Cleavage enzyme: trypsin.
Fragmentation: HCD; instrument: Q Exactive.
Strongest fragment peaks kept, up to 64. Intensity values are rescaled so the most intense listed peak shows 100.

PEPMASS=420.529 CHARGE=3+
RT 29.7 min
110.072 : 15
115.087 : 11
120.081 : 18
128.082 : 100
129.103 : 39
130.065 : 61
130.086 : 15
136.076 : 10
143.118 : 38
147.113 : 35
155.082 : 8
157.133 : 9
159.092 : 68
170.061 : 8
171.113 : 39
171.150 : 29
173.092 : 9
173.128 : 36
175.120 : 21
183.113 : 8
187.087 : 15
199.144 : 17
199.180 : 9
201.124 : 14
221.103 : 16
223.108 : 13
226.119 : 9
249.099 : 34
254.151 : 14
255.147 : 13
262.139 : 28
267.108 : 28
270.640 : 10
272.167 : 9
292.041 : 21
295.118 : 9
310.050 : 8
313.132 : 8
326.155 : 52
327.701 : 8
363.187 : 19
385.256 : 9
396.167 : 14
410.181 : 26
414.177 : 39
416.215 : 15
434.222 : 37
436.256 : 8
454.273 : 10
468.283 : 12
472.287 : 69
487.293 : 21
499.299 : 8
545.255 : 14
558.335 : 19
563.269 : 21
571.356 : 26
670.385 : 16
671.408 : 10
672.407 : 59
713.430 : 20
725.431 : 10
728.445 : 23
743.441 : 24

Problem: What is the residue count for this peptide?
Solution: Length: 10 residues.

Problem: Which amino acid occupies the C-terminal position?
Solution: It is lysine (K).

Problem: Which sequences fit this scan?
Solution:
1. EHFPWEATDK	almost certain, 99%

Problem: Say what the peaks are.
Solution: 110.072: imm(H) | 120.081: imm(F) | 129.103: y1-H2O | 130.086: y1-NH3 | 147.113: y1 | 159.092: imm(W) | 173.092: y3-H2O²⁺ | 249.099: b2-H2O | 262.139: y2 | 267.108: b2 | 363.187: y3 | 396.167: b3-H2O | 414.177: b3 | 416.215: y4-H2O | 434.222: y4 | 545.255: y5-H2O | 563.269: y5

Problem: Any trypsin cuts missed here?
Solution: Zero missed sites.

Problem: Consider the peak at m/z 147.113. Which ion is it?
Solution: What appears at m/z 147.113 is y1, namely the last residue (K), charge 1+.

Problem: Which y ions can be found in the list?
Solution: y1, y2, y3, y4 and y5.

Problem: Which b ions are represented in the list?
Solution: b2 and b3.